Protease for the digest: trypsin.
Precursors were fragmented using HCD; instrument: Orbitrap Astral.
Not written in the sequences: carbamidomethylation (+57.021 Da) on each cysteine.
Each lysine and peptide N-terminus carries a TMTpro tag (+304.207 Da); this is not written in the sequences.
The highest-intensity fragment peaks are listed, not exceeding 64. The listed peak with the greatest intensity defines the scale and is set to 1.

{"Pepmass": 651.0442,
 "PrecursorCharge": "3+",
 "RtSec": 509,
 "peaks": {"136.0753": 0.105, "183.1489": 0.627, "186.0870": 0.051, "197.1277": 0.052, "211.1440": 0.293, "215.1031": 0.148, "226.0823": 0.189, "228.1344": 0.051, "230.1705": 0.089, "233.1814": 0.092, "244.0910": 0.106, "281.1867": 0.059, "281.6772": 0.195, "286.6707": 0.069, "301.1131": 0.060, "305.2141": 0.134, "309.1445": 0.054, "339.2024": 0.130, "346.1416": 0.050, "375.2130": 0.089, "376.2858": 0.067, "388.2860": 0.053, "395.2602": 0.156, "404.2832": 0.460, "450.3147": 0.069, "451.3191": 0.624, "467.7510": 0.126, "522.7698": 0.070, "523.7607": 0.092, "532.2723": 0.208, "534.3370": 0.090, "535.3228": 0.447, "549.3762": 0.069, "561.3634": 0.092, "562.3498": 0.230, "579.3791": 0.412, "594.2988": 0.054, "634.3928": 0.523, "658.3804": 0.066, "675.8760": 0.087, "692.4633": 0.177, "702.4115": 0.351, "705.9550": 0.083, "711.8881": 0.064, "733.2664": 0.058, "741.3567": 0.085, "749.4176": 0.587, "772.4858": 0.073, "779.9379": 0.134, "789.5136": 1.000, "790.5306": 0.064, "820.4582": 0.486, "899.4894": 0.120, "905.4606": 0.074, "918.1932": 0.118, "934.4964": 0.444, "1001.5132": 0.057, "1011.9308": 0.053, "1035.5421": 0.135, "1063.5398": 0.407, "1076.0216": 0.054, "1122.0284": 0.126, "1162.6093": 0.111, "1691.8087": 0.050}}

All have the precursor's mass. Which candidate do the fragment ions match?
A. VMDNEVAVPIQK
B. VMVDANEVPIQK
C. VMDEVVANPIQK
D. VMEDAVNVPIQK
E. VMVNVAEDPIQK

VMVDANEVPIQK, option B.

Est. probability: 0.99
Fragment annotation: 183.1489 -> PI-CO internal | 186.0870 -> AN internal | 197.1277 -> VP internal | 211.1440 -> PI internal | 215.1031 -> VD internal | 226.0823 -> NE-H2O internal | 244.0910 -> NE internal | 281.6772 -> y2-NH3++ | 301.1131 -> DAN internal | 305.2141 -> cleaved tag | 339.2024 -> PIQ internal | 346.1416 -> MVD internal | 376.2858 -> a1+ | 395.2602 -> y4++ | 404.2832 -> b1+ | 451.3191 -> y1+ | 535.3228 -> b2+ | 561.3634 -> y2-H2O+ | 562.3498 -> y2-NH3+ | 579.3791 -> y2+ | 634.3928 -> b3+ | 692.4633 -> y3+ | 749.4176 -> b4+ | 772.4858 -> y4-NH3+ | 789.5136 -> y4+ | 820.4582 -> b5+ | 934.4964 -> b6+ | 1035.5421 -> a7+ | 1063.5398 -> b7+ | 1162.6093 -> b8+